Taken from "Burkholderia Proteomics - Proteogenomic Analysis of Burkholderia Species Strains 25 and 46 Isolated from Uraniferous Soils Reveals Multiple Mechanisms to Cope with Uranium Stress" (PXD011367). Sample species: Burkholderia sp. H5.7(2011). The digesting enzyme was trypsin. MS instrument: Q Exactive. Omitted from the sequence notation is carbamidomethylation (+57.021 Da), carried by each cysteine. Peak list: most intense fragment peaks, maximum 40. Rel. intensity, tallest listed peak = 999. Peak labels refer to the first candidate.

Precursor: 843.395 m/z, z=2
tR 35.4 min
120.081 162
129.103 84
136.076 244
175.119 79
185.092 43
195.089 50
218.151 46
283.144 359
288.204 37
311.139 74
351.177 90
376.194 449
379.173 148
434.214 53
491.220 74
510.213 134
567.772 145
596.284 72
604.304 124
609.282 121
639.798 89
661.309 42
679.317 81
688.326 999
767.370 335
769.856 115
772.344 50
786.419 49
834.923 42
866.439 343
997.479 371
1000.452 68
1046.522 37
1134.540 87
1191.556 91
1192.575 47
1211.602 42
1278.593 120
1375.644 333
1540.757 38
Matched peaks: F immonium 120.08, Y immonium 136.08, y1 175.12, internal PS 185.09, internal GH 195.09, a2 283.14, b2 311.14, y4 376.19, internal PSGH 379.17, y5 491.22, internal PSGHM 510.21, y10(2+) 567.77, y11(2+) 596.28, y6 604.30, internal PSGHMV 609.28, y12(2+) 639.80, y13-H2O(2+) 679.32, y13(2+) 688.33, y7 767.37, y14(2+) 769.86, y8 866.44, y9 997.48, y10 1134.54, y11 1191.56, y12 1278.59, y13 1375.64
Top candidate: FYPSGHMVYLDGGSR (almost certain, 99%)
Modified residues: none
Formula: C76H108N20O22S
Monoisotopic mass: 1684.7668 Da
Explained intensity: 88%
Cleavages seen: 12 of 14
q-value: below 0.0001
Residues the ladder does not order: G12-S14